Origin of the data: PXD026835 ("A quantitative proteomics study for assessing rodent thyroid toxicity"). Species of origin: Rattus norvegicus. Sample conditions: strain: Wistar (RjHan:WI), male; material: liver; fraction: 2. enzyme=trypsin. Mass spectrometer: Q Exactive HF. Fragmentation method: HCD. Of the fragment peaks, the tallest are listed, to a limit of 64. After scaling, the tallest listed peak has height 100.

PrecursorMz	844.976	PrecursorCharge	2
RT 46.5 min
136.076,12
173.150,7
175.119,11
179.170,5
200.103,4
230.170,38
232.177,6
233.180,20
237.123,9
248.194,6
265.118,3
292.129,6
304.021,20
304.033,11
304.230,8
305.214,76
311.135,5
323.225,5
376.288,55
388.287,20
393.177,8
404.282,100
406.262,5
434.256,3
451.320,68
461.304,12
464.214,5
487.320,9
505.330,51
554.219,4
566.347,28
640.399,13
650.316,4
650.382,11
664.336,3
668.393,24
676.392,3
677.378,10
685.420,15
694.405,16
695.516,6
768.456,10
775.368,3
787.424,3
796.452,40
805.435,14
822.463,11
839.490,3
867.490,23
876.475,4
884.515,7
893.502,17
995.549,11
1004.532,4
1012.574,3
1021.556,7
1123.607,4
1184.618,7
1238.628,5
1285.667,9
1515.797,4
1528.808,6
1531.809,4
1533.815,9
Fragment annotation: 451.320 y1, 566.347 y2, 694.405 y3, 822.463 y4, 893.502 y5, 1021.556 y6, 1184.618 y7, 1285.667 y8, 404.282 b1, 505.330 b2, 668.393 b3, 796.452 b4, 867.490 b5, 995.549 b6, 1123.607 b7, 1238.628 b8, 676.392 y3-18, 677.378 y3-17, 805.435 y4-17, 876.475 y5-17, 1004.532 y6-17, 487.320 b2-18, 650.382 b3-18, 376.288 a1, 640.399 a3, 768.456 a4, 839.490 a5, 200.103 int(QA), 237.123 int(TY-28), 265.118 int(TY), 292.129 int(YQ), 393.177 int(TYQ), 464.214 int(TYQA), 136.076 imm Y, 305.214 tag ion
Leading candidate: [TMTpro]-VTYQAQQDK[TMTpro]
Probability: 0.99
Modifications: a TMTpro tag on the N-terminus and a TMTpro tag on K9 | Calculated monoisotopic mass: 1687.9390 Da | Cleavages seen: 8 of 8 | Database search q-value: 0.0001 | Protein: Microsomal triglyceride transfer protein large subunit (Mttp, D4A1W8) | Precursor neutral mass: 1687.937 Da | Order not shown by the fragments: none